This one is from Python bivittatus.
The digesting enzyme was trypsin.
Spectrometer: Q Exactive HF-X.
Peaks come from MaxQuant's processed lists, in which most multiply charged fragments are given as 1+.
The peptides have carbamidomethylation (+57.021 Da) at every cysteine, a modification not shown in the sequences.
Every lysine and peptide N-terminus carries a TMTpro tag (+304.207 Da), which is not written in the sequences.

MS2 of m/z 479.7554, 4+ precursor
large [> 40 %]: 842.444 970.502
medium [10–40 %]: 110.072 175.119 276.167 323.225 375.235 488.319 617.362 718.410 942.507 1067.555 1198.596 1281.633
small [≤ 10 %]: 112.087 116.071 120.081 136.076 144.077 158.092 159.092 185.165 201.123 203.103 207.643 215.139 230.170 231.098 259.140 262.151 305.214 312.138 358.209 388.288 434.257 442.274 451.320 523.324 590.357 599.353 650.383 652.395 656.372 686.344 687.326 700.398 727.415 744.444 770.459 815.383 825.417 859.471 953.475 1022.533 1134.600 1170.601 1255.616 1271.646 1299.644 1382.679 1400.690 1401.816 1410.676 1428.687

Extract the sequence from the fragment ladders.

The precursor m/z of 479.7554 at charge 4+ translates to a neutral mass of 1914.992 Da.

Take water plus a proton (19.018) as the start and read the y series from the C-terminus:
y1 175.119: +156.101 = R
y2 276.167: +101.048 = T
y3 375.235: +99.068 = V
y4 488.319: +113.084 = L/I
y5 617.362: +129.043 = E
y6 718.410: +101.048 = T
From the last y ion to the intact peptide (MH+): 1197.59 = unidentified residues

Stepping through the b ions from the N-terminus, beginning from a proton (1.007):
b1 434.257: +433.250 = E with the terminal +304.21
b2 590.357: +156.100 = R
b3 727.415: +137.058 = H
b4 842.444: +115.029 = D
b5 970.502: +128.058 = Q
b6 1067.555: +97.053 = P
b7 1198.596: +131.041 = M
b8 1299.644: +101.048 = T
b9 1428.687: +129.043 = E

The matched sequence, ERHDQPMTEIVTR, has a theoretical mass of 1914.991 Da. The masses do not tell L from I, so that choice is not read from the ladders.

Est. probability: 99%
Ions assigned: 110.072 -> H immonium, 112.087 -> R-NH3 immonium, 158.092 -> y(1)-NH3, 175.119 -> y(1), 201.123 -> internal VT, 203.103 -> internal TE-CO, 231.098 -> internal TE, 259.140 -> y(2)-NH3, 276.167 -> y(2), 305.214 -> cleaved tag, 358.209 -> y(3)-NH3, 375.235 -> y(3), 434.257 -> b(1), 488.319 -> y(4), 590.357 -> b(2), 599.353 -> y(5)-H2O, 617.362 -> y(5), 700.398 -> y(6)-H2O, 718.410 -> y(6), 727.415 -> b(3), 825.417 -> b(4)-NH3, 842.444 -> b(4), 942.507 -> a(5), 953.475 -> b(5)-NH3, 970.502 -> b(5), 1067.555 -> b(6), 1170.601 -> a(7), 1198.596 -> b(7), 1271.646 -> a(8), 1281.633 -> b(8)-H2O, 1299.644 -> b(8), 1400.690 -> a(9), 1410.676 -> b(9)-H2O, 1428.687 -> b(9)